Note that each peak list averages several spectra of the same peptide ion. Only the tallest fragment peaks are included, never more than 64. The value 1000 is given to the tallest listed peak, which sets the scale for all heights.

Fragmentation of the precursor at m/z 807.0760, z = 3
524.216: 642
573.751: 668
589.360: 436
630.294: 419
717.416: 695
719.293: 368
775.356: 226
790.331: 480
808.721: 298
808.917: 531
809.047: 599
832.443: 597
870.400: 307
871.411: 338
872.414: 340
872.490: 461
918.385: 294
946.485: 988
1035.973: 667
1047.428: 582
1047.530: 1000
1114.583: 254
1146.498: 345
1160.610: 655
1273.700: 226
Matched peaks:
589.360 y5+
717.416 y7+
832.443 y8+
946.485 y9+
1047.530 y10+
1160.610 y11+
1273.700 y12+
719.293 b7+
790.331 b8+
918.385 b9+
1047.428 b10+
1146.498 b11+
Putative peptide: M(+15.99)IASGDQAQEVIITNDGATILSR
Estimated probability: 0.99
Intensity explained: 54%
Backbone bonds with an ion: 11 of 22

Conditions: Biological source: Zea mays. MS/MS fragmentation: CID.